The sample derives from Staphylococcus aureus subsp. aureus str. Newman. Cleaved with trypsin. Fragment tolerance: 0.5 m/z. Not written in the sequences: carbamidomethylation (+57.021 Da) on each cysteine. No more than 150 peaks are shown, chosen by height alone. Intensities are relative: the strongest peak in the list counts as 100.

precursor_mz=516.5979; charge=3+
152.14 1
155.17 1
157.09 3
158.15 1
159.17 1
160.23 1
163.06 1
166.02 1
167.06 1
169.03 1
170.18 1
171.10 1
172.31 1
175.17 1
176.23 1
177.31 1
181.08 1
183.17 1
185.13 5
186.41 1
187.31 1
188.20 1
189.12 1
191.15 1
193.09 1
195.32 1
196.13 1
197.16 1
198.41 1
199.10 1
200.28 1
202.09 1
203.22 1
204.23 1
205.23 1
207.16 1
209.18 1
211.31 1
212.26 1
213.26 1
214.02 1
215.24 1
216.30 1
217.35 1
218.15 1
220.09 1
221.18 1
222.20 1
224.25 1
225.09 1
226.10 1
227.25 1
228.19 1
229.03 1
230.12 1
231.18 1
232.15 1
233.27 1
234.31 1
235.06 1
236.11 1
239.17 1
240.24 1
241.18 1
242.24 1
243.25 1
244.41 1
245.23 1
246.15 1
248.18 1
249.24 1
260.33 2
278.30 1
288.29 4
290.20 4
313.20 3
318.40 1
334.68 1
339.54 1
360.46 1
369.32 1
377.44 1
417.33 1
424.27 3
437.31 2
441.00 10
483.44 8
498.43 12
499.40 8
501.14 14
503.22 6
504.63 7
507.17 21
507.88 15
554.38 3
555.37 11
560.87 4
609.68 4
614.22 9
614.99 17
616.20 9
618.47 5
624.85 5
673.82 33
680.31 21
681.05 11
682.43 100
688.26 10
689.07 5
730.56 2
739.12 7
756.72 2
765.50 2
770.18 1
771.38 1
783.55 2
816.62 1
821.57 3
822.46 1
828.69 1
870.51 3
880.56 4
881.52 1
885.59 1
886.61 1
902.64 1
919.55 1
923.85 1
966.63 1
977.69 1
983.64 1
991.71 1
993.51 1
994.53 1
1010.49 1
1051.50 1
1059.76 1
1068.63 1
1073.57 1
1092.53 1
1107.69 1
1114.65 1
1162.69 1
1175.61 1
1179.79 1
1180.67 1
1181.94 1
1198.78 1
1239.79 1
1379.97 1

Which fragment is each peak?
mz,ion
313.20,y2 +QR[Label:13C(6)15N(4)]
555.37,y4 +NQ
783.55,y6 +DL
870.51,y7 +S
560.87,y9++ +HI
624.85,y10++ +Q
739.12,y12++ +LD
880.56,b8
554.38,b10++ +LN
618.47,b11++ +Q
424.27,y3-NH3
483.44,y8-H2O++
441.00,b8++ or y3
682.43,y11++ or b12++
881.52,b8 isotope

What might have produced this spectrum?
ALDQHISDLNQQR[Label:13C(6)15N(4)] 99%

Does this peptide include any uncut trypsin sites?
There are none.

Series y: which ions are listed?
y2, y4, y6, y7, y9, y10 and y12.

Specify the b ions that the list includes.
b8, b10 and b11.